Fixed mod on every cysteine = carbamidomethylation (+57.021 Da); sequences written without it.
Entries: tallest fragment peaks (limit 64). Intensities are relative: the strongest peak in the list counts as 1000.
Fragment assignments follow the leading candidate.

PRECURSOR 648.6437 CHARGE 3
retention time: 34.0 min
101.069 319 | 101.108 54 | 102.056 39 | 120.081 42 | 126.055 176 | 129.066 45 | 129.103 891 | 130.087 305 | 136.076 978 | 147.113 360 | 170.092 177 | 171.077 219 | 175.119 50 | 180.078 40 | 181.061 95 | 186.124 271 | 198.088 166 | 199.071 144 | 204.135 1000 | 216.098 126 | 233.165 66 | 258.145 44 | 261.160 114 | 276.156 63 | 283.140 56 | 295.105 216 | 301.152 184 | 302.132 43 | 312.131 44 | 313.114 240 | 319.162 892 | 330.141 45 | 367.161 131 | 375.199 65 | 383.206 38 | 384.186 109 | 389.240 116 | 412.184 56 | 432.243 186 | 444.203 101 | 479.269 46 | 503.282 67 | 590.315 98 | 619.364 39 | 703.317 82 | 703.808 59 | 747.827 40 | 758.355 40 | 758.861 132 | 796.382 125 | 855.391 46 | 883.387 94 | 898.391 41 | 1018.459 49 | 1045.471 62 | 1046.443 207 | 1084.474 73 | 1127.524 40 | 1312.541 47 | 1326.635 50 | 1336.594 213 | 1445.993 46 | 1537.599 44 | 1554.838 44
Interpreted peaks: 204.135 [y(2)] | 136.076 [imm Y] | 319.162 [y(3)] | 129.103 [y(1)-H2O] | 147.113 [y(1)] | 101.069 [a(1)] | 130.087 [y(1)-NH3] | 186.124 [y(2)-H2O] | 313.114 [b(3)-NH3] | 1336.594 [b(11)-H2O] | 432.243 [y(4)] | 301.152 [y(3)-H2O] | 198.088 [b(2)-H2O] | 199.071 [b(2)-NH3] | 216.098 [b(2)] | 590.315 [y(6)] | 883.387 [b(8)-NH3] | 503.282 [y(5)] | 1045.471 [b(9)-H2O] | 412.184 [b(4)-NH3] | 101.108 [imm K] | 330.141 [b(3)] | 312.131 [b(3)-H2O] | 302.132 [y(3)-NH3] | 758.355 [y(13)(2+)] | 102.056 [imm E]
Top candidate: QSNVADREYYQSALN[Deamidated]GK
Confidence: 99%
Formula: C82H126N24O31; Calculated mass: 1942.9021 Da; Precursor error: +3.7 ppm; Share of listed intensity explained: 69%; Bonds covered: 9 of 16; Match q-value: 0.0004; Source protein: Methyl-accepting chemotaxis protein (HMPREF9195_00046, A0AA87NS63); Residues the ladder does not order: Q1-S2, A5-Q11

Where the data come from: Sample conditions: material: cell pellet. Protein digestion was performed with trypsin. Measurements were performed with Q Exactive as the instrument.